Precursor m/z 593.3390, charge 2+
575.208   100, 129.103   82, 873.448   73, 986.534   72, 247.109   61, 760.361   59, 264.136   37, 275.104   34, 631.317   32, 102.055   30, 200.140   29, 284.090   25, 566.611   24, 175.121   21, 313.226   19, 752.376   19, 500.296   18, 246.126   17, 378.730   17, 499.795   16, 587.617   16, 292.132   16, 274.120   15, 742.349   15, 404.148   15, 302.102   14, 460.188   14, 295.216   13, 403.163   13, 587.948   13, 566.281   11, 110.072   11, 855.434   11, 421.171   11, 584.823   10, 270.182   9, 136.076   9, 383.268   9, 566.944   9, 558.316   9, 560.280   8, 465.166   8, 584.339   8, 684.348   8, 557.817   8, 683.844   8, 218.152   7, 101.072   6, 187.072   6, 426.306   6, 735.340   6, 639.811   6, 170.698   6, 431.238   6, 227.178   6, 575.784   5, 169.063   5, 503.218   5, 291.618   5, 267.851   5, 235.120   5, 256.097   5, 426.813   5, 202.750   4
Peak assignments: 101.072 (immonium Q) | 102.055 (immonium E) | 175.121 (y1) | 200.140 (b2) | 295.216 (b3-H2O) | 313.226 (b3) | 426.306 (b4) | 431.238 (y3) | 557.817 (y9 2+) | 558.316 (y9 2+ isotope) | 560.280 (y4) | 584.339 (precursor-H2O 2+) | 584.823 (precursor-NH3 2+) | 631.317 (y5) | 742.349 (y6-H2O) | 760.361 (y6) | 855.434 (y7-H2O) | 873.448 (y7) | 986.534 (y8)
Ranked matches:
* AKLLEAEQQR | secure, 99%
Modifications: none | Elemental formula: C50H88N16O17 | Intensity explained: 37% | Bond coverage: 8 of 9 | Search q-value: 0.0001 | Species: Acididesulfobacillus acetoxydans | Precursor neutral mass: 1184.663 Da | Order taken from the database: none

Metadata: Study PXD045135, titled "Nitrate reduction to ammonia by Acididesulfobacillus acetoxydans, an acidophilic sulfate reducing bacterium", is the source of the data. The sample analysed here came from Acididesulfobacillus acetoxydans. Experimental condition: strain: DSM 29876; material: cells; medium: anoxic basal medium with glycerol and yeast extract; time: mid-exponential phase; treatment: sulfate as electron acceptor (20 mM sulfate). The peptides come from proteins digested with trypsin. Measured on Orbitrap Exploris 480 (HCD).